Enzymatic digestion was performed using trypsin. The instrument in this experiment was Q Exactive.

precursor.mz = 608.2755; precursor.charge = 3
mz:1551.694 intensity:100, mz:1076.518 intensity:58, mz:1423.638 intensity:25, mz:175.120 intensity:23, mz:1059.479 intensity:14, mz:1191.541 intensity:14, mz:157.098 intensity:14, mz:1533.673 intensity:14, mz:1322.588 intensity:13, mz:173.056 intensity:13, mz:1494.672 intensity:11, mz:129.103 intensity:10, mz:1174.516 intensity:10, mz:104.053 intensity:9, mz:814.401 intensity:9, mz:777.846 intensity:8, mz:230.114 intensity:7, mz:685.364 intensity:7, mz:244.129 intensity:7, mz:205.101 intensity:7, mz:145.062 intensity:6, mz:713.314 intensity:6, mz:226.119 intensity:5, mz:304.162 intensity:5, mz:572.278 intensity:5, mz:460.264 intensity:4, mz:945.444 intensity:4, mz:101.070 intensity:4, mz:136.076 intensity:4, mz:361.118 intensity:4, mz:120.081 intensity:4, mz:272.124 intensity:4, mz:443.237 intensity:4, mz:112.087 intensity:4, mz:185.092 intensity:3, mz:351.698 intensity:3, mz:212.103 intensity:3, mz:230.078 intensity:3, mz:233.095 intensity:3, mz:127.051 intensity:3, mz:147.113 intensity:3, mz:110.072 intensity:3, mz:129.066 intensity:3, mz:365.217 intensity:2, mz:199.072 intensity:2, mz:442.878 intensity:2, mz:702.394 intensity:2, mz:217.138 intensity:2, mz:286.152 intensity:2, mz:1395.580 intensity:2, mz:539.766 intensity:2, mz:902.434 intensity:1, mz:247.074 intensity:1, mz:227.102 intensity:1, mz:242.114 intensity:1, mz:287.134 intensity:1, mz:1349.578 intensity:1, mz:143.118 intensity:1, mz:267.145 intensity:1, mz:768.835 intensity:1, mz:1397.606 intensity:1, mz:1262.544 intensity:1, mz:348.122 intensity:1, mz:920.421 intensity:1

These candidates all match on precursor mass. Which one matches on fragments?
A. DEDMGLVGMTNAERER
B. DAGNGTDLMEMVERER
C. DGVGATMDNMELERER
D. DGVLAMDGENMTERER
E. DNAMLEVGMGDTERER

C. Matched b and y ions by option: 3 for A, 3 for B, 13 for C, 6 for D and 4 for E.

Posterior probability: 0.99
Fragment ions: 101.070 = int. GA-CO, 104.053 = M immonium, 112.087 = R-NH3 immonium, 129.066 = int. GA, 129.103 = int. GV-CO, 145.062 = a2, 157.098 = int. GV, 173.056 = b2, 175.120 = y1, 205.101 = int. TM-CO, 212.103 = int. GAT-H2O, 230.078 = int. DN, 230.114 = int. GAT, 233.095 = int. TM, 244.129 = a3, 247.074 = int. MD, 272.124 = b3, 286.152 = y2-H2O, 287.134 = y2-NH3, 304.162 = y2, 348.122 = int. TMD, 351.698 = y5²⁺, 361.118 = int. MDN, 443.237 = y3-NH3, 460.264 = y3, 572.278 = y4-NH3, 685.364 = y5-NH3, 702.394 = y5, 814.401 = y6-NH3, 945.444 = y7-NH3, 1076.518 = y8, 1174.516 = y9-NH3, 1191.541 = y9, 1322.588 = y10, 1423.638 = y11, 1494.672 = y12, 1533.673 = y13-H2O, 1551.694 = y13